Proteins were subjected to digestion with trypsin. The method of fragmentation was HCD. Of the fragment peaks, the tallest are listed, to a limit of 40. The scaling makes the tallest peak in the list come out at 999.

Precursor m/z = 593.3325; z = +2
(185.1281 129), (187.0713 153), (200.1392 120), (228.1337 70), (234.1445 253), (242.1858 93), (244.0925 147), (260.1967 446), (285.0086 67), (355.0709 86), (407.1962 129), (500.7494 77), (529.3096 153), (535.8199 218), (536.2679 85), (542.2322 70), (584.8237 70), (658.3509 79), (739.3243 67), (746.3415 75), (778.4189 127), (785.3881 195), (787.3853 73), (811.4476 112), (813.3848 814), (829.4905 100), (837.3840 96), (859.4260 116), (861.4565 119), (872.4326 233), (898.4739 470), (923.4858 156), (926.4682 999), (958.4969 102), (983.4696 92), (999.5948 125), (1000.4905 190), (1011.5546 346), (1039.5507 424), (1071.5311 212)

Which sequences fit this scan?
1) DAGIDRNAILK	very strong, 99%

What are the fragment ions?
{"926.4682": "b9", "813.3848": "b8", "898.4739": "a9", "260.1967": "y2", "1039.5507": "b10", "1011.5546": "a10", "535.8199": "y10²⁺", "785.3881": "a8", "187.0713": "b2", "244.0925": "b3", "407.1962": "b8²⁺", "185.1281": "int(AI)", "999.5948": "y9", "829.4905": "y7", "242.1858": "y2-H2O", "584.8237": "precursor-NH3²⁺"}

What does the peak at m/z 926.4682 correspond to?
Peak at m/z 926.4682, assigned b9: the first 9 residues (DAGIDRNAI), charge 1+.

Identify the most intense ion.
Assignment for m/z 926.4682: b9, i.e. the first 9 residues (DAGIDRNAI), charge 1+.